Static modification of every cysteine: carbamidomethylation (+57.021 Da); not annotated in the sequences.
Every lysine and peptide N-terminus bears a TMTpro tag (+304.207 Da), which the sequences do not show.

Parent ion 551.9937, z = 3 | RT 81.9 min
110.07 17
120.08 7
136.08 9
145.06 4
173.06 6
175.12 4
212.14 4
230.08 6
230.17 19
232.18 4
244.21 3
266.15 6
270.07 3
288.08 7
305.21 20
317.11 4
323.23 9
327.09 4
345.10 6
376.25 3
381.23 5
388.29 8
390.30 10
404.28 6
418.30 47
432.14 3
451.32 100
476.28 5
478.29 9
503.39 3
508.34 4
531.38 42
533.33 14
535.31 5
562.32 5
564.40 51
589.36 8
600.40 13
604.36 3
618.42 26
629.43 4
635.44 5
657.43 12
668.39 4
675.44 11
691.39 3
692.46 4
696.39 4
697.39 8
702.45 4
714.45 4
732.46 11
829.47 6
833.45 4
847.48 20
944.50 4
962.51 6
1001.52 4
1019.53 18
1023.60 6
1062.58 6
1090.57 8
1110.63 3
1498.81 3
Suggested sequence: LLSGGDDGALK (confident, 99%)
Modifications: only the fixed ones
Mass error: -0.1 ppm
Share of listed intensity explained: 69%
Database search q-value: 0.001
Neutral mass: 1652.959 Da
Specificity: one end was not made by the enzyme
Fragment matches:
451.32	y1+
564.40	y2+
635.44	y3+
692.46	y4+
418.30	b1+
531.38	b2+
618.42	b3+
675.44	b4+
732.46	b5+
847.48	b6+
962.51	b7+
1019.53	b8+
1090.57	b9+
600.40	b3-H2O+
657.43	b4-H2O+
714.45	b5-H2O+
829.47	b6-H2O+
944.50	b7-H2O+
1001.52	b8-H2O+
390.30	a1+
503.39	a2+
1062.58	a9+
145.06	int. SG
173.06	int. GD
230.08	int. GGD
288.08	int. GDD
317.11	int. SGGD
345.10	int. GGDD
305.21	intact tag

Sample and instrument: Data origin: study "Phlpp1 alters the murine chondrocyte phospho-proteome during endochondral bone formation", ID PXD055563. The specimen is from Mus musculus. Experimental condition: material: chondrocytes; extract: total protein (unenriched); fraction: 08. Protease used: trypsin. Acquisition instrument: Orbitrap Fusion Lumos.